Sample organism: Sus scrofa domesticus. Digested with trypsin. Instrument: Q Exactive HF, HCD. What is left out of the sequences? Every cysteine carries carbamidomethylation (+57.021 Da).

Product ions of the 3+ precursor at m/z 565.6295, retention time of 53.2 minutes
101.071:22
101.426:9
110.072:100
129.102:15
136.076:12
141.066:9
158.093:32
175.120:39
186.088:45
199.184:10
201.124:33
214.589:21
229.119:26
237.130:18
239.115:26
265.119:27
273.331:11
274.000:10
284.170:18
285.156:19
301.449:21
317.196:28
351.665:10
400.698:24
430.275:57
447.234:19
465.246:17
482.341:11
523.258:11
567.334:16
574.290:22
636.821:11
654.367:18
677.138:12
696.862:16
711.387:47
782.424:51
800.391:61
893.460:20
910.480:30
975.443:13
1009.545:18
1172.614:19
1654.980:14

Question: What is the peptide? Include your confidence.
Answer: NAVHTYVQAGSHLAAR
Estimated confidence: 99%
Alternatives: none in contention

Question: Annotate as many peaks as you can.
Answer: 110.07 = imm(H), 430.28 = y4, 782.42 = y8, 711.39 = y7, 186.09 = b2, 175.12 = y1, 158.09 = a2, 910.48 = y9, 317.20 = y3, 265.12 = internal TY, 239.12 = internal HT, 101.07 = imm(Q), 893.46 = y9-NH3, 447.23 = y9-NH3++, 1172.61 = y11, 285.16 = b3, 284.17 = y5++, 654.37 = y6, 1009.55 = y10, 567.33 = y5, 696.86 = y13-H2O++, 136.08 = imm(Y), 523.26 = b5

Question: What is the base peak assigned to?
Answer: The peak at m/z 110.072 comes from imm(H), that is, the immonium ion of histidine.

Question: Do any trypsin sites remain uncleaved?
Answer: Missed cleavages: none.